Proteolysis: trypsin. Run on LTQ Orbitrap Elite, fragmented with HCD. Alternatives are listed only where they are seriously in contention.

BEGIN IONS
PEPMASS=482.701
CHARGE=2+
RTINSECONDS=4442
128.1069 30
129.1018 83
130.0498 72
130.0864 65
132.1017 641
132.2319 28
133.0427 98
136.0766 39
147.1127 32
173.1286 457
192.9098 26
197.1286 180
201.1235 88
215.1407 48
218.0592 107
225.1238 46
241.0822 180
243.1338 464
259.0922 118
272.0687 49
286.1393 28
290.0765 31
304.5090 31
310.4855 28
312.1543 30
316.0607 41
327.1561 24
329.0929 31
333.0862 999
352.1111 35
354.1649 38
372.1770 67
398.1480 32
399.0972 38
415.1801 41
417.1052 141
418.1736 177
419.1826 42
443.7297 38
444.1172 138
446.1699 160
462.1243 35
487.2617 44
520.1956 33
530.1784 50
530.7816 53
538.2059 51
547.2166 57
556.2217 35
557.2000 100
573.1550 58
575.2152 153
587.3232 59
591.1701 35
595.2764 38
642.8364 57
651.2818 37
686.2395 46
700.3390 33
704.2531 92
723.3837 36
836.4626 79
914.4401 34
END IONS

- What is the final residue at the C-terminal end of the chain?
  That is leucine or isoleucine (L/I).

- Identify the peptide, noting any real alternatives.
  C(cam)GDLEEEL
Certainty: confident, 99%

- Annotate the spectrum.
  {"y1+": 132.1017, "b2+": 218.0592, "b3+": 333.0862, "b4+": 446.1699, "b5+": 575.2152, "b6+": 704.2531, "y2-H2O+": 243.1338, "y3-H2O+": 372.1770, "b5-H2O+": 557.2000, "b6-H2O+": 686.2395, "a1+": 133.0427, "a4+": 418.1736, "a5+": 547.2166, "internal EE-H2O": 241.0822, "internal EE": 259.0922, "internal GDL": 286.1393, "internal GDLE": 415.1801}

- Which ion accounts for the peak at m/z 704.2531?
  At m/z 704.2531 the ion is b6+, which denotes the first 6 residues (CGDLEE), charge 1+.

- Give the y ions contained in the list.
  y1.

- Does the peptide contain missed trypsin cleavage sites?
  Missed cleavages: none.

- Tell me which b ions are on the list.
  b2, b3, b4, b5 and b6.